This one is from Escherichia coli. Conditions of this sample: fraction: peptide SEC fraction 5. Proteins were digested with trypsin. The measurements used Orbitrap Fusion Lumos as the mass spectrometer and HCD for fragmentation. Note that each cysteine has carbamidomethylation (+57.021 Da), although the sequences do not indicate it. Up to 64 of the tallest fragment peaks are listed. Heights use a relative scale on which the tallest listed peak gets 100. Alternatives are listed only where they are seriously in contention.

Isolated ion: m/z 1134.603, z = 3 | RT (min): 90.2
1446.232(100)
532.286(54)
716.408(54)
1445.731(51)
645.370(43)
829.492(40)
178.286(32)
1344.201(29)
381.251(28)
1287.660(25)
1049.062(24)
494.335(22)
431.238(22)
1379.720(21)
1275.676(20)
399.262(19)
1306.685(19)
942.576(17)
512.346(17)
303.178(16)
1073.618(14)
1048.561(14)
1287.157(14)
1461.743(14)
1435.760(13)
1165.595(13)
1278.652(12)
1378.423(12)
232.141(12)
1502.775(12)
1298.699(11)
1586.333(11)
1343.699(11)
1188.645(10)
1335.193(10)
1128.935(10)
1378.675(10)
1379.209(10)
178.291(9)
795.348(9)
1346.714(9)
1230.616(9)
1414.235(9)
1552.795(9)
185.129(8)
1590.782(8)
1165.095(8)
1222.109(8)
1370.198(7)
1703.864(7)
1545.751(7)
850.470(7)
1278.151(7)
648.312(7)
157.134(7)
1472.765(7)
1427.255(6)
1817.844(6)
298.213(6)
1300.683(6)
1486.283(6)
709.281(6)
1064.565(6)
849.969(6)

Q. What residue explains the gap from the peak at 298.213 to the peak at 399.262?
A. It works out to 101.049, which fits threonine (T) (residue mass 101.048).

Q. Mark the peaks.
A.
- 1446.232: y27++ iso1
- 532.286: y5
- 716.408: y7
- 1445.731: y27++
- 645.370: y6
- 829.492: y8
- 1344.201: b25++ iso1
- 381.251: b4-H2O
- 1287.660: b24++ iso1
- 1049.062: y20++ iso1
- 494.335: b5-H2O
- 431.238: y4
- 1379.720: b26++ iso1
- 1275.676: y12
- 399.262: b4
- 1306.685: b12
- 942.576: y9
- 512.346: b5
- 303.178: y3
- 1073.618: y10
- 1048.561: y20++
- 1287.157: b24++
- 1461.743: y14
- 1435.760: b27++
- 1165.595: b22++ iso1
- 1278.652: b24-NH3++
- 232.141: y2
- 1343.699: b25++
- 1188.645: y11
- 1335.193: b25-NH3++
- 1128.935: p-NH3+++
- 1379.209: b26++
- 1346.714: y13
- 1230.616: b23++
- 1552.795: y29++
- 185.129: b2
- 1590.782: y15
- 1165.095: b22++
- 1222.109: b23-NH3++
- 1703.864: y16
- 850.470: b16++ iso1
- 1278.151: b24-H2O++
- 648.312: int(PENAHV)
- 157.134: a2
- 1427.255: b27-NH3++
- 298.213: b3
- 1486.283: b28++
- 849.969: b16++

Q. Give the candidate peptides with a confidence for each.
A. ALITLPENAHVM[+15.9949]PPVVIEDASDMLLAITQAGR [0.99]

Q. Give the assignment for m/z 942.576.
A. You are looking at y9 at m/z 942.576, which corresponds to the last 9 residues (LLAITQAGR), charge 1+.

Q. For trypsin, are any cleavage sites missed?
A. None present.